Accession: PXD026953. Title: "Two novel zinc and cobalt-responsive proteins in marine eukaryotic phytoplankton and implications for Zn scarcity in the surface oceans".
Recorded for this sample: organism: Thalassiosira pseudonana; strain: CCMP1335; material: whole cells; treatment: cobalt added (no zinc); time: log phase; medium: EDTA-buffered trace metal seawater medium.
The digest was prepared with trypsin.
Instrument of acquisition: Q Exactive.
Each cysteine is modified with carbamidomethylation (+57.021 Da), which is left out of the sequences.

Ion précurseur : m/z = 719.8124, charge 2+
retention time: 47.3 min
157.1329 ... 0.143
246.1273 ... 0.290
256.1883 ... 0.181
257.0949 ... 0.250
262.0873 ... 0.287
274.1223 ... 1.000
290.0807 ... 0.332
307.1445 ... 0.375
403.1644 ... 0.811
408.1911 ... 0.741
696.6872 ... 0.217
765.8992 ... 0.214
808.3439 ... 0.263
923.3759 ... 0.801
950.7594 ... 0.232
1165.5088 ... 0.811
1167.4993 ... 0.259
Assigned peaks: 307.1445 y2+; 408.1911 y3+; 808.3439 y7+; 923.3759 y8+; 1165.5088 y10+; 274.1223 b2+; 403.1644 b3+; 246.1273 a2+; 262.0873 internal-TC; 290.0807 internal-CE
Top candidate: LCEIDGDEVTCK
Probability correct: 99%
Modifications: only the fixed ones; Molecular formula: C57H95N15O24S2; Residues whose order the peaks leave open: L1-C2, G6-V9, C11-K12